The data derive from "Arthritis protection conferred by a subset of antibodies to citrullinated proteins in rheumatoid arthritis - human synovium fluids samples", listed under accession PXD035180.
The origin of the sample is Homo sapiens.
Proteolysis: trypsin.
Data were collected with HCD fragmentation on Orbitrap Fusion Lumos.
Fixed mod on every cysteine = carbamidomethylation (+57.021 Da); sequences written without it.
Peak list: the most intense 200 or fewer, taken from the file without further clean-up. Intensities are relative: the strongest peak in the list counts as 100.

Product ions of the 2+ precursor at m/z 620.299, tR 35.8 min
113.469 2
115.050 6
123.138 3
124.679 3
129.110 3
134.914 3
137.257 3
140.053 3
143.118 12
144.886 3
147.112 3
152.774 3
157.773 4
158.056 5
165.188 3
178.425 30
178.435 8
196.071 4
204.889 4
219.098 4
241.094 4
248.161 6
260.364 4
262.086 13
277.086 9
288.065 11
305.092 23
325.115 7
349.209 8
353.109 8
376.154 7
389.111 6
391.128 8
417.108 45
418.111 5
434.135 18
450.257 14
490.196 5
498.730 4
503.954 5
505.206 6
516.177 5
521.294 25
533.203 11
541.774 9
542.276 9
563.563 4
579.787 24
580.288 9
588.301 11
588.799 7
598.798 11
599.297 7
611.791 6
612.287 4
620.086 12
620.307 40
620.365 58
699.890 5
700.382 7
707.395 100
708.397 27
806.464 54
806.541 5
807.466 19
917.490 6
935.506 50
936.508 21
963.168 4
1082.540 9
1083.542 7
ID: (+43.01)-NM(+15.99)EVSVATTTK
Certainty: 0.70
Observed mass: 1238.583 Da
Identified fragments:
y1 +K 147.112
y2 +T 248.161
y3 +T 349.209
y4 +T 450.257
y5 +A 521.294
y7 +SV 707.395
y8 +V 806.464
y9 +E 935.506
y10 +M(+15.99) 1082.540
y10(2+) 541.774
b1 +(+43.01)-N 158.056
b2 +M(+15.99) 305.092
b3 +E 434.135
b4 +V 533.203
y9-18 917.490
b2-64 241.094
b2-17 288.065
b3-17 417.108
b4-17 516.177
a4 505.206
precursor-64(2+) 588.301
precursor-17(2+) 611.791
internal-M(+15.99)E 277.086
internal-M(+15.99)EV 376.154
b3-17 isotope 418.111
y10(2+) isotope 542.276
precursor-64(2+) isotope 588.799
precursor-17(2+) isotope 612.287
y7 isotope 708.397
y8 isotope 807.466
y9 isotope 936.508
y10 isotope 1083.542